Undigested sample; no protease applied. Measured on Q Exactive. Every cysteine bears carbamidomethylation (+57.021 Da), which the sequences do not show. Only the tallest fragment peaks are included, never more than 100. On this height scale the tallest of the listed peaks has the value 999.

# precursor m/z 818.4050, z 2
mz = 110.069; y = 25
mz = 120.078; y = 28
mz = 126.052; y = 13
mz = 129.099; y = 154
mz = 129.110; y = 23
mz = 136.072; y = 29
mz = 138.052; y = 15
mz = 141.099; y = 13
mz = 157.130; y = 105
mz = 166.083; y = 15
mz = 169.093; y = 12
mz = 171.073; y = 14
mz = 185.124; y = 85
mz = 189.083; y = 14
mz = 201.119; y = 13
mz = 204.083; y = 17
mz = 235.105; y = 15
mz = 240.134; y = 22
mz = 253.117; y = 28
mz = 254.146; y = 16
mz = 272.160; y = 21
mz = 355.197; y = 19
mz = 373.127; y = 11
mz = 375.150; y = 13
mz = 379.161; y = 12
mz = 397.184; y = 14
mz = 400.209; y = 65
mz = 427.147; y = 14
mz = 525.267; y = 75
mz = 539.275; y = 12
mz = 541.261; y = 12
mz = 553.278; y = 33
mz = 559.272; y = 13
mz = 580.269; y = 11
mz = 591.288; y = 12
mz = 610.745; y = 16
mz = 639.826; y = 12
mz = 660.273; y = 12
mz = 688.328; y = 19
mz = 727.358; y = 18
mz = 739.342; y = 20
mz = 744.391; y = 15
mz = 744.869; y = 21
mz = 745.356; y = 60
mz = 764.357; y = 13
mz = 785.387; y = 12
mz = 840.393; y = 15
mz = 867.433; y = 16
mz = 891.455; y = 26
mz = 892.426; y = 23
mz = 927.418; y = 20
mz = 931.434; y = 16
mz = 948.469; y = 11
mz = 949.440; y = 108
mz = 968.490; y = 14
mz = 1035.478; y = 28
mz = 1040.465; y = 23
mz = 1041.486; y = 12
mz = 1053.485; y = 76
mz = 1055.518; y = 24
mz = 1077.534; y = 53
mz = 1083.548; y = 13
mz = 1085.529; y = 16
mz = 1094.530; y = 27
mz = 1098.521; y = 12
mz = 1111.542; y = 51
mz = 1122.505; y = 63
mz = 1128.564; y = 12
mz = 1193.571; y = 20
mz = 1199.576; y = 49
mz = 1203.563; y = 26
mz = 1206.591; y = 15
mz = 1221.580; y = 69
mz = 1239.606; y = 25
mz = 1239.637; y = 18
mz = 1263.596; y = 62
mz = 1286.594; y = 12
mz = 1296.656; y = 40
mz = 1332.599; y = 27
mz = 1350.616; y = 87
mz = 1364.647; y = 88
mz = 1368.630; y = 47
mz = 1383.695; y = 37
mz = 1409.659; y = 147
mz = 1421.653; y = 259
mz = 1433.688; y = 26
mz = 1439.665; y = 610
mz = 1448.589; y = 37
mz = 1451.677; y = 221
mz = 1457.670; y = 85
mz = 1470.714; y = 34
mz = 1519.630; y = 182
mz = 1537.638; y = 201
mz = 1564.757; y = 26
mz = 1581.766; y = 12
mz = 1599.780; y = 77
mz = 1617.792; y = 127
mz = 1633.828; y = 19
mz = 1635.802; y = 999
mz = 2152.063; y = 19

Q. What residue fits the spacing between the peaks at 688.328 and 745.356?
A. The gap amounts to 57.028; the matching residue is glycine (G) at residue mass 57.021.

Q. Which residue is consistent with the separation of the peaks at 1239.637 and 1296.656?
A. A residue mass of 57.021, that of glycine (G), matches the observed gap of 57.019.

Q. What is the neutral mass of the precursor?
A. (m/z − 1.00728) × 2 = 1634.795 Da.

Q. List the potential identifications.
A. ALSTGEKGFGYKGSSF
How sure: very high
Competing matches: none close

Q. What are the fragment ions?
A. 1635.802 -> prec, 1451.677 -> y14, 949.440 -> y9, 1364.647 -> y13, 525.267 -> y5, 1263.596 -> y12, 745.356 -> y7, 1077.534 -> y10, 1111.542 -> b11, 1296.656 -> b13, 1383.695 -> b14, 1470.714 -> b15, 253.117 -> y2, 120.078 -> imm. F, 1094.530 -> b11-NH3, 1433.688 -> y14-H2O, 1564.757 -> y15, 891.455 -> b9, 892.426 -> y8, 272.160 -> b3, 688.328 -> y6, 355.197 -> b4-H2O, 1239.637 -> b12, 727.358 -> b8-NH3, 254.146 -> b3-H2O, 744.391 -> b8, 1206.591 -> y11, 235.105 -> y2-H2O, 559.272 -> b6, 1083.548 -> a11, 375.150 -> internal-STGE, 541.261 -> b6-H2O, 639.826 -> b13-H2O²⁺, 379.161 -> y4-H2O, 539.275 -> y10²⁺, 948.469 -> b10

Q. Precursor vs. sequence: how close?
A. m/z (calc) = 818.4043; error = +0.9 ppm.

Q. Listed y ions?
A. y2, y5, y6, y7, y8, y9, y10, y11, y12, y13, y14 and y15.